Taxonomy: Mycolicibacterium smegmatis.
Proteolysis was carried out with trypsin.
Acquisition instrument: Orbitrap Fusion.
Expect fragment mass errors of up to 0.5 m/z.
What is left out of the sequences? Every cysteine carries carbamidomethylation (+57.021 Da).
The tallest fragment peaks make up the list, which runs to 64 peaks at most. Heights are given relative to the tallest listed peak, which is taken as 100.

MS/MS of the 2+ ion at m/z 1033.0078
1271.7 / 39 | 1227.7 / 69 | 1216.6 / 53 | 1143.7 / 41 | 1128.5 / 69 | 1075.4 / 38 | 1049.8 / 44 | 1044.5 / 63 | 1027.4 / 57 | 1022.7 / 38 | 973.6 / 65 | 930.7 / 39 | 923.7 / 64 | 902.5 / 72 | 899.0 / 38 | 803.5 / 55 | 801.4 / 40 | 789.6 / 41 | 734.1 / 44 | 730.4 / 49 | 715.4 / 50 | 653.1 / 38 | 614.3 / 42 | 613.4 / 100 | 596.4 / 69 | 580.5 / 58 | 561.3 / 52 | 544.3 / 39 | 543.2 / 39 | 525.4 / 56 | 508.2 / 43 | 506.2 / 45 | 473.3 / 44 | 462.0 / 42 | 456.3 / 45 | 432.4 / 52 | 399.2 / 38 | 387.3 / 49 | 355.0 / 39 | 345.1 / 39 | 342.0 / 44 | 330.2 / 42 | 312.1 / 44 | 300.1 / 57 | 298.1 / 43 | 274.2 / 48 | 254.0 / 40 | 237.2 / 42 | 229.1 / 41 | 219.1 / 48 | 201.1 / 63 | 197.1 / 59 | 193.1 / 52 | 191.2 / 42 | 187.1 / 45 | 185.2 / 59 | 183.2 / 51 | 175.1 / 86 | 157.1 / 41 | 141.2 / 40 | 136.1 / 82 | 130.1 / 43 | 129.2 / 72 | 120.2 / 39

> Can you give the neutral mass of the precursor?
Multiplying (m/z − 1.00728) by 2 gives a neutral mass of 2064.001 Da.

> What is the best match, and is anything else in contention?
ELGYSDEQVAALLDEGTVR
Posterior probability: 99%

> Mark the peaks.
175.1 = y(1), 136.1 = immonium Y, 902.5 = y(8), 973.6 = y(9), 1044.5 = y(10), 300.1 = b(3), 432.4 = y(4), 561.3 = y(5), 274.2 = y(2), 789.6 = y(7), 157.1 = y(1)-H2O, 1143.7 = y(11), 1271.7 = y(12)

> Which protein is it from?
L-carnitine dehydratase/bile acid-inducible protein F (MSMEI_1122, I7F7P9), residues 375 to 393.

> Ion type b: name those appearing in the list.
b3.